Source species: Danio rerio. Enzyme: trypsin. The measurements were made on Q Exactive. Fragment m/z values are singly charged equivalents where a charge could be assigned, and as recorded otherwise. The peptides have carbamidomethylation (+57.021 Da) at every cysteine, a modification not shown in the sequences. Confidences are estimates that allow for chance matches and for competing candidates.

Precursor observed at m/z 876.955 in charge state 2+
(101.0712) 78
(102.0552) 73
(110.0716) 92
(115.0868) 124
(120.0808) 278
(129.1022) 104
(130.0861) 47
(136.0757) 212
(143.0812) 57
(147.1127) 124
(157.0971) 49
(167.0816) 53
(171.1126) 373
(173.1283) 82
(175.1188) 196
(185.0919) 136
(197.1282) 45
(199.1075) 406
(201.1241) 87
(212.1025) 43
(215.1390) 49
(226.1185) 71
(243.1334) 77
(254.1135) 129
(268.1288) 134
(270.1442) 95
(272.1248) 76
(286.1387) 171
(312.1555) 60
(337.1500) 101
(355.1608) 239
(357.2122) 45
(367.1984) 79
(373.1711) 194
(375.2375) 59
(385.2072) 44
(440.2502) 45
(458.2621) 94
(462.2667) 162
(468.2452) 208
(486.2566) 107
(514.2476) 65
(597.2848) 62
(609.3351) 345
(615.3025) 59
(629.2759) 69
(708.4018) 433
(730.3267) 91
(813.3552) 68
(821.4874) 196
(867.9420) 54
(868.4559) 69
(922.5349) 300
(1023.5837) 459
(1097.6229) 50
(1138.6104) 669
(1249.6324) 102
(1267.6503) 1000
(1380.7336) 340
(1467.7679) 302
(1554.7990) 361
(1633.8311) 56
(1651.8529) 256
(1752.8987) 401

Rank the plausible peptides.
TPSSLEDTTIVFSSLR (firm)

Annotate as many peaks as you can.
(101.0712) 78 ?
(102.0552) 73 E immonium
(110.0716) 92 ?
(115.0868) 124 ?
(120.0808) 278 F immonium
(129.1022) 104 ?
(130.0861) 47 ?
(136.0757) 212 ?
(143.0812) 57 ?
(147.1127) 124 ?
(157.0971) 49 internal PS-CO
(167.0816) 53 internal PS-H2O
(171.1126) 373 a2
(173.1283) 82 internal SL-CO
(175.1188) 196 y1
(185.0919) 136 internal PS
(197.1282) 45 internal TI-H2O
(199.1075) 406 b2
(201.1241) 87 internal SL
(212.1025) 43 ?
(215.1390) 49 internal TI
(226.1185) 71 ?
(243.1334) 77 internal LE
(254.1135) 129 internal PSS-H2O
(268.1288) 134 b3-H2O
(270.1442) 95 ?
(272.1248) 76 internal PSS
(286.1387) 171 b3
(312.1555) 60 ?
(337.1500) 101 ?
(355.1608) 239 b4-H2O
(357.2122) 45 ?
(367.1984) 79 ?
(373.1711) 194 b4
(375.2375) 59 y3
(385.2072) 44 internal PSSL
(440.2502) 45 ?
(458.2621) 94 a5
(462.2667) 162 y4
(468.2452) 208 b5-H2O
(486.2566) 107 b5
(514.2476) 65 internal PSSLE
(597.2848) 62 b6-H2O
(609.3351) 345 y5
(615.3025) 59 b6
(629.2759) 69 internal PSSLED
(708.4018) 433 y6
(730.3267) 91 b7
(813.3552) 68 b8-H2O
(821.4874) 196 y7
(867.9420) 54 prec-H2O++
(868.4559) 69 ?
(922.5349) 300 y8
(1023.5837) 459 y9
(1097.6229) 50 ?
(1138.6104) 669 y10
(1249.6324) 102 y11-H2O
(1267.6503) 1000 y11
(1380.7336) 340 y12
(1467.7679) 302 y13
(1554.7990) 361 y14
(1633.8311) 56 y15-H2O
(1651.8529) 256 y15
(1752.8987) 401 prec

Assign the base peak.
The signal at m/z 1267.6503 is annotated y11: the last 11 residues (EDTTIVFSSLR), charge 1+.

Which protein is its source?
Nectin 1b (nectin1b, B0JYH6), residues 141 to 156.

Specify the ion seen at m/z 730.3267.
The ion observed at m/z 730.3267 is b7. It represents the first 7 residues (TPSSLED), charge 1+.